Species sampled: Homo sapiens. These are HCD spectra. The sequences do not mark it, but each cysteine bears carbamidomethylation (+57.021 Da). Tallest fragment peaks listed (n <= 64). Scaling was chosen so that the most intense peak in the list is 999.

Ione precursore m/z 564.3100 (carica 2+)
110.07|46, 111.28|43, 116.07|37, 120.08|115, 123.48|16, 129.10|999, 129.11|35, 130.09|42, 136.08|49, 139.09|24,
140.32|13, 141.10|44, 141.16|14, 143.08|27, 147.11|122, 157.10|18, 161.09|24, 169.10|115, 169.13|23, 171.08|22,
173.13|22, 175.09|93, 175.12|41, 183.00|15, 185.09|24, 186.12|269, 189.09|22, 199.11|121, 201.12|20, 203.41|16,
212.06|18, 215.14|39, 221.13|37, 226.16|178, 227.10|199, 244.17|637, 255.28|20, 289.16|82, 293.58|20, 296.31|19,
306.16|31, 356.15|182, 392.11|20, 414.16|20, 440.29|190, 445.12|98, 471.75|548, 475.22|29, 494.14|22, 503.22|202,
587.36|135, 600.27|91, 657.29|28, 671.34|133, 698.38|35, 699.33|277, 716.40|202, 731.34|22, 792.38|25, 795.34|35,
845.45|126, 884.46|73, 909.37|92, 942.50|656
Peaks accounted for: imm F at 120.08 | y1-H2O at 129.10 | y1-NH3 at 130.09 | y1 at 147.11 | b2-NH3 at 169.10 | b2 at 186.12 | int PE-CO at 199.11 | y2-H2O at 226.16 | int PE at 227.10 | y2 at 244.17 | int PEE at 356.15 | y4 at 440.29 | y8 2+ at 471.75 | int PEEF at 503.22 | y5 at 587.36 | int PEEFP at 600.27 | y6-H2O at 698.38 | int PEEFPV at 699.33 | y6 at 716.40 | y7 at 845.45 | b8 at 884.46 | y8 at 942.50
Candidates: {"GKPEEFPVPK": "99%"}
Chemical formula: C53H82N12O15 | Calculated monoisotopic mass: 1126.6023 Da | Matched intensity: 79% | Bond coverage: 7 of 9 | Organism: Homo sapiens | Measured neutral mass: 1126.605 Da